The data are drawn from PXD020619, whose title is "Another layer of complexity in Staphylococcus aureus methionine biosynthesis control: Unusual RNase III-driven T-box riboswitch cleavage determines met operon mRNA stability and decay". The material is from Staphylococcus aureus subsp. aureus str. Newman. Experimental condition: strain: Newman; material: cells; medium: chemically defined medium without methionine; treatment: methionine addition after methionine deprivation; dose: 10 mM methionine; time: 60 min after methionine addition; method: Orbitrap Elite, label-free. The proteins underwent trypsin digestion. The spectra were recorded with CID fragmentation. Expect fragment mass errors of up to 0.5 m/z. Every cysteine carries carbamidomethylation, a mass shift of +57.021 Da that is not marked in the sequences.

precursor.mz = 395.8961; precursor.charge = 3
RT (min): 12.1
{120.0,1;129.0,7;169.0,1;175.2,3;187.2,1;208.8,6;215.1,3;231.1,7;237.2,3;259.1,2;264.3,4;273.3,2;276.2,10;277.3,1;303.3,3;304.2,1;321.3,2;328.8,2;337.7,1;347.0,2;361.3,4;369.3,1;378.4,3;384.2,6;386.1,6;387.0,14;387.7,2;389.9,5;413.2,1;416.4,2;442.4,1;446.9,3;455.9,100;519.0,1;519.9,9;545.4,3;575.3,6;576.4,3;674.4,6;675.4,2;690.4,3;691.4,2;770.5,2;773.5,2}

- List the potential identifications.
    FKHVEELKR - secure

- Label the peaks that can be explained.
  y1 (175.2), y4-H2O²⁺ (264.3), b2 (276.2), y2 (303.3), y6-H2O²⁺ (378.4), y6²⁺ (387.0), y7-H2O²⁺ (446.9), y7²⁺ (455.9), y8²⁺ (519.9), y4 (545.4), y5 (674.4), y5 iso1 (675.4), y6 (773.5)

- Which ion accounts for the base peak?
  The peak at m/z 455.9 is the ion y7²⁺, which here means the last 7 residues (HVEELKR), charge 2+.

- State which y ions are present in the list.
  y1, y2, y4, y5, y6, y7 and y8.

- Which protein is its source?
  UDP-N-acetylglucosamine 1-carboxyvinyltransferase 2 (murA2, P65456), residues 334 to 342.